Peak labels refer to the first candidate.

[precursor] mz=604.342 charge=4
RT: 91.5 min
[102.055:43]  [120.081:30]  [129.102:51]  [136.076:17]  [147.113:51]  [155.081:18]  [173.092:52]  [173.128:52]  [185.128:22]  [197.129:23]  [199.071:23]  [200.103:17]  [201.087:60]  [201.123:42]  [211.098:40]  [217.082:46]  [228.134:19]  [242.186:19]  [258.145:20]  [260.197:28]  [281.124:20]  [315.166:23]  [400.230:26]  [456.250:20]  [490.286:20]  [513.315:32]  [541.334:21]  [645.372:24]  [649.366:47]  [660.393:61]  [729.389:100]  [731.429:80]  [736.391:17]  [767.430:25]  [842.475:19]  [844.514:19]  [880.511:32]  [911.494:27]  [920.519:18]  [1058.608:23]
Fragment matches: b7 at 729.39 | y7 at 731.43 | y6 at 660.39 | internal-LS-CO at 173.13 | y1-H2O at 129.10 | y1 at 147.11 | internal-TD at 217.08 | imm. E at 102.06 | internal-LS at 201.12 | b5 at 513.32 | b2-NH3 2+ at 120.08 | y2 at 260.20 | b9-H2O at 911.49 | b4 at 400.23 | internal-SLN at 315.17 | internal-TD-H2O at 199.07 | y10 at 1058.61 | internal-LA at 185.13 | b9-H2O 2+ at 456.25 | internal-SGI at 258.15 | y4 at 490.29 | b8 at 842.48 | y8 at 844.51 | y2-H2O at 242.19 | internal-LN at 228.13 | b14 2+ at 736.39
Shortlist:
#1 RVSGITDLSLNSIDVLAGIETLK (confident)
Bond coverage: 12 of 22 | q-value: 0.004 | Measured neutral mass: 2413.339 Da | Residues the ladder does not order: R1-G4, T6-D7, S9-I13, G18-I19, E20-T21

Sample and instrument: Derived from Bacillus subtilis subsp. subtilis str. 168. Digestion of the proteins employed trypsin. Instrument = Q Exactive HF.